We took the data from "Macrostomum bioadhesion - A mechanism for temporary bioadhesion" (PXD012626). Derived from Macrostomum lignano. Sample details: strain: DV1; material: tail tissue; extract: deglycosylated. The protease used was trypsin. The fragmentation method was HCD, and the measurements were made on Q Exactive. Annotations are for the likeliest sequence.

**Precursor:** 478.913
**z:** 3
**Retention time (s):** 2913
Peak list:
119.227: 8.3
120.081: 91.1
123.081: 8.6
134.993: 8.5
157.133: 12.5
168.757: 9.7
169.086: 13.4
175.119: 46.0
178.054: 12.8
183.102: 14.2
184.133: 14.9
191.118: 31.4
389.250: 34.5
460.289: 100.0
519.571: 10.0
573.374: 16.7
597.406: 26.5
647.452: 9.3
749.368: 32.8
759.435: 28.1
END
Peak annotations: 120.08: immonium F, 175.12: y1, 191.12: a2, 389.25: y3, 460.29: y4, 573.37: y5, 759.44: y7
Best candidate: AFENDVDALATLR
Reliability: 90%
Mods: none
Elemental formula: C62H99N17O22
Monoisotopic mass: 1433.7151 Da
Cleavages seen: 5 of 12